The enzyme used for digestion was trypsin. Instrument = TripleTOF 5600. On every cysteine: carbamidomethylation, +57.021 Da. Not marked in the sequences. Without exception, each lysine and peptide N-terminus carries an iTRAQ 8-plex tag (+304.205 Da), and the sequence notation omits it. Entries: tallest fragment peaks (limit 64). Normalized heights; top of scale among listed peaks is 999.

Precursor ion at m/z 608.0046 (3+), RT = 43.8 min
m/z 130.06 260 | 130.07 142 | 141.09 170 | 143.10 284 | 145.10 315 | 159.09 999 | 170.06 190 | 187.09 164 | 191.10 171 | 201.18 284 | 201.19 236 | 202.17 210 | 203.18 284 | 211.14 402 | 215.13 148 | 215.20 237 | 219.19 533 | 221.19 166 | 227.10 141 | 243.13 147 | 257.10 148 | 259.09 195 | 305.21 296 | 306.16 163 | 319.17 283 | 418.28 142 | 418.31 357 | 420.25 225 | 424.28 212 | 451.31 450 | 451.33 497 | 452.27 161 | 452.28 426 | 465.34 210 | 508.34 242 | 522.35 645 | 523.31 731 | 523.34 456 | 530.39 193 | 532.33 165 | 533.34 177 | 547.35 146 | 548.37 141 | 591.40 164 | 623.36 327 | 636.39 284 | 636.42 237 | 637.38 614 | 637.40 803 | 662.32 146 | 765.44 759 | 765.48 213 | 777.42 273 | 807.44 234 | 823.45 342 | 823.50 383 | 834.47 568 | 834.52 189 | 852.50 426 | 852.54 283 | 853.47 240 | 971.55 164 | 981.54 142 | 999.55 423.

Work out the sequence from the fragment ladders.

A precursor at m/z 608.0046 with charge 3+ means a neutral mass of 1820.992 Da.

The y series is read from the C-terminus and starts from water plus a proton (19.018):
y1 451.31: +432.29 = K(+304.21)
y2 508.34: +57.03 = G
y3 637.38: +129.04 = E
y4 823.45: +186.07 = W
Last y ion to whole peptide (MH+): 998.55 = a gap, not read here

b ions read from the N-terminal end; the starting point is a proton (1.007):
b1 452.28: +451.27 = F with the terminal +304.21
b2 523.31: +71.03 = A
b3 636.39: +113.08 = L/I
b4 765.44: +129.05 = E
b6 999.55: +234.11 = a gap that fits A + Y, or F + S, or H + P (order open)

So far the sequence reads FALE[gap 234.11]WEGK, with masses in place of the unread parts. Each L may be isoleucine.

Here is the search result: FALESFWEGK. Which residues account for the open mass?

Gap 234.11 -> SF (234.100)
Calculated mass 1820.992 Da; observed 1820.992 Da.

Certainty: very high, 99%
Peak labels: 159.09 [immonium W], 305.21 [cleaved tag], 424.28 [a1], 451.31 [y1], 452.28 [b1], 508.34 [y2], 523.31 [b2], 636.39 [b3], 637.38 [y3], 765.44 [b4], 823.45 [y4], 834.47 [b5-H2O], 971.55 [a6], 981.54 [b6-H2O], 999.55 [b6]